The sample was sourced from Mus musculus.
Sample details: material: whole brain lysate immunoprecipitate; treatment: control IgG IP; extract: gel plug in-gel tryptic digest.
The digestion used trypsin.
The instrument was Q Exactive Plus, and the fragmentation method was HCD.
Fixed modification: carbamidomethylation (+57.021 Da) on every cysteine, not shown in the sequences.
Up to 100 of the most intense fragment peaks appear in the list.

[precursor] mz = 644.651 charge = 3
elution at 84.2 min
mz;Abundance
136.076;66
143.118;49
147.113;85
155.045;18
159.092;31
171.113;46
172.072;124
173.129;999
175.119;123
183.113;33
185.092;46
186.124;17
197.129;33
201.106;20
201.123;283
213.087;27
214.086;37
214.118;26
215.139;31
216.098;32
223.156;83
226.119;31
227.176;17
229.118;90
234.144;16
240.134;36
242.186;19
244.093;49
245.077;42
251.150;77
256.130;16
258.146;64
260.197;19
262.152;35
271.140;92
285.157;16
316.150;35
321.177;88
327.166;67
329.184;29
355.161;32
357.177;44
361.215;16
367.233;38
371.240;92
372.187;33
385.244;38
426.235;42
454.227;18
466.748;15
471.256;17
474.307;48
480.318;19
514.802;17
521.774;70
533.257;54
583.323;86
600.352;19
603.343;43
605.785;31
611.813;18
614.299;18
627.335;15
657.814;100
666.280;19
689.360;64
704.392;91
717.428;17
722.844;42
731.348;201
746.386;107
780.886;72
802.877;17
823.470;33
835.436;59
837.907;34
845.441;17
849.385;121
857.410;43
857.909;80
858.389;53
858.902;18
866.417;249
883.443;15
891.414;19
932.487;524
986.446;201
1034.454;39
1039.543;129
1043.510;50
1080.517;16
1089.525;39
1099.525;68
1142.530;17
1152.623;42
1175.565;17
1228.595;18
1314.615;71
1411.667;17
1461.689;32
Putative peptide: SLGNVFSQIHCRPDSSK
ID confidence: confident, 99%
PTMs: only the fixed ones; Elemental formula: C81H130N26O27S; Matched intensity: 58%; Bonds covered: 14 of 16; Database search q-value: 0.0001; Neutral mass: 1930.931 Da; Stretches of unproven order: S1-L2, P13-D14
Peak identities:
ion	m/z
int. LG-CO	143.118
y1	147.113
int. LG	171.113
int. GN	172.072
a2	173.129
b2-H2O	183.113
int. PD-CO	185.092
int. NV-CO	186.124
b2	201.123
int. PD	213.087
int. NV	214.118
int. SQ	216.098
int. IH-CO	223.156
y2	234.144
b3-H2O	240.134
int. IH	251.150
b3	258.146
int. GNV	271.140
int. LGN	285.157
y3	321.177
int. SQI	329.184
b4-NH3	355.161
b4	372.187
b5-NH3	454.227
b5	471.256
y5	533.257
y10-NH3++	605.785
y10++	614.299
y11++	657.814
y6	689.360
y12-NH3++	722.844
y12++	731.348
y13++	780.886
y14++	837.907
y7	849.385
y15-H2O++	857.410
y15-NH3++	857.909
y15++	866.417
y8	986.446
y9	1099.525
y11	1314.615
y12	1461.689